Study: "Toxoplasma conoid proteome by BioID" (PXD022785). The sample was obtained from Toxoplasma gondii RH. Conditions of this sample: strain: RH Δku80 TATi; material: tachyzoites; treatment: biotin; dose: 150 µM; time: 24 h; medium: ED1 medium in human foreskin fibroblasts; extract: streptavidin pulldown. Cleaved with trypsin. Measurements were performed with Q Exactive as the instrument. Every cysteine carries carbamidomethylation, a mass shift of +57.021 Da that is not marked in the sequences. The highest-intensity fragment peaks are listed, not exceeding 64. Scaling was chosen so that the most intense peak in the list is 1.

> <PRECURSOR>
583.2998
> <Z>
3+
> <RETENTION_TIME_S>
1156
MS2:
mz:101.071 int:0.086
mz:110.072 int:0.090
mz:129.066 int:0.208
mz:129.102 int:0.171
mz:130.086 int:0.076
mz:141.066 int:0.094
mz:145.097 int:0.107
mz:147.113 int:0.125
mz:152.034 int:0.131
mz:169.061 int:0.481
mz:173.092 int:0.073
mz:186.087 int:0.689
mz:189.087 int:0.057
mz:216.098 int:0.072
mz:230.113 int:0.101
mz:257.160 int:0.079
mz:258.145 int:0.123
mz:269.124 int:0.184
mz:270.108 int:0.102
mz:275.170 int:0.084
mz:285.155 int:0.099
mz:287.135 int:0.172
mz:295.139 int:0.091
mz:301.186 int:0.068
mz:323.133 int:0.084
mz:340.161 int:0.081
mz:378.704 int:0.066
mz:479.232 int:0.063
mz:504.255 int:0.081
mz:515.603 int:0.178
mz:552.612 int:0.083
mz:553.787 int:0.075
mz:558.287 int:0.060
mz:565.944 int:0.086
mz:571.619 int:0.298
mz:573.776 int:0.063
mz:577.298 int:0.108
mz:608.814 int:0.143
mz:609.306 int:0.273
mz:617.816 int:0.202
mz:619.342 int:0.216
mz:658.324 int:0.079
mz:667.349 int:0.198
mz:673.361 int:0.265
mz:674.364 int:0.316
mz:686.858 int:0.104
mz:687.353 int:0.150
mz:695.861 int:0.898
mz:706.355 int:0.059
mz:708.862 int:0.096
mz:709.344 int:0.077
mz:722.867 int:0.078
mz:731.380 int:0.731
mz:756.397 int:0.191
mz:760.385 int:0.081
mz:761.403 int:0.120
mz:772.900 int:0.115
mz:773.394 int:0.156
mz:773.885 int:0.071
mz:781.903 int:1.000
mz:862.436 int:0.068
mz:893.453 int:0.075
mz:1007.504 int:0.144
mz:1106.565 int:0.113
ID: GQTAGVQVNHHGSSLQK 99%
Formula: C72H118N26O25
Matched intensity: 76%
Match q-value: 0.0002
Source protein: Uncharacterized protein (BN1205_001260, B6KHP1)
Residues: 146-162
Neutral mass: 1746.878 Da
Residues whose order the peaks leave open: G1-Q2, G12-L15
Explained peaks:
imm. Q 101.071
imm. H 110.072
int AG 129.066
y1-H2O 129.102
y1-NH3 130.086
int TA-CO 145.097
y1 147.113
b2-NH3 169.061
int TA 173.092
b2 186.087
int QT 230.113
y2-H2O 257.160
y2-NH3 258.145
b3-H2O 269.124
b3-NH3 270.108
y2 275.170
int GVQ 285.155
b3 287.135
b4-H2O 340.161
y7++ 378.704
int QVNH 479.232
y9++ 504.255
y10++ 553.787
prec-H2O+++ 577.298
y11-H2O++ 608.814
y11-NH3++ 609.306
y11++ 617.816
y6 619.342
y12++ 667.349
y13-H2O++ 686.858
y13-NH3++ 687.353
y13++ 695.861
y14-NH3++ 722.867
y14++ 731.380
y7 756.397
y15-H2O++ 772.900
y15-NH3++ 773.394
y15++ 781.903
y8 893.453
y9 1007.504
y10 1106.565